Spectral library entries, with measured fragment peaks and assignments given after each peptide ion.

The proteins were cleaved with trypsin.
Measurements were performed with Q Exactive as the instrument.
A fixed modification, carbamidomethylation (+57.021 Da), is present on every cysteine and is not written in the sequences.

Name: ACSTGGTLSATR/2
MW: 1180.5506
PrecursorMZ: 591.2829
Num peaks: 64
84.045 4
84.081 24
86.097 3 L/I immonium
89.072 27
102.055 2
104.053 6
110.071 3
115.087 7
116.071 2
129.102 21
130.087 13
133.043 3 C(cam) immonium
143.082 2
147.076 1
147.113 13
157.061 2
167.082 2
175.119 7 y1
185.092 4
204.080 9 a2
210.088 2
215.049 11
226.119 3
228.098 10
232.075 15 b2
244.130 2
262.140 10
263.279 2
347.203 2 y3
349.192 2
389.989 5
390.028 6
390.064 7
390.091 3
397.783 3
402.142 2 b4-H2O
403.631 2
414.235 2
434.236 12 y4
441.803 2
453.735 2
460.276 2
478.086 2
505.227 2
536.246 3
547.318 7 y5
593.269 2
612.848 2
648.367 8 y6
705.391 24 y7
722.311 21
762.411 48 y8
821.377 10
863.457 40 y9
877.343 5
892.448 4
914.462 5
920.451 3
932.475 10 y10-H2O
941.397 4
950.492 100 y10
1016.302 3
1035.472 5
1079.174 3
Assignment confidence: confident, 99%

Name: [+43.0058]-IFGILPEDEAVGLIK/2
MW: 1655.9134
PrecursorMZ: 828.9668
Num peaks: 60
120.080 21 F immonium
129.102 14 a1
129.231 2
147.113 3 y1
151.366 4
157.097 16 b1
183.150 2
199.181 2
202.027 2
227.104 3 internal PE
260.197 4 y2
261.160 2
269.125 3
290.187 4
290.235 2
302.897 3
304.166 33 b2
316.114 4 internal DEA
318.181 19 internal FGI
328.131 2
329.018 2
341.219 3 internal AVGL
342.130 9 internal PED
361.187 100 b3
385.811 6
385.853 12
385.879 4
389.470 2
396.940 3
405.537 2
430.302 19 y4
436.223 3
443.287 2
453.164 2
461.419 2
471.174 4 internal PEDE
474.270 4 b4
482.717 2
529.372 6 y5
536.293 1
542.211 13 internal PEDEA
613.287 4
641.278 4 internal PEDEAV
698.299 4
722.328 3
729.454 5 y7
805.035 4
811.388 7
844.476 4 y8
896.476 5
922.101 4
924.468 5
965.841 4
973.516 5 y9
1070.570 84 y10
1183.652 26 y11
1310.361 5
1462.677 5
1543.404 42
1543.619 10
Assignment confidence: probable, 90%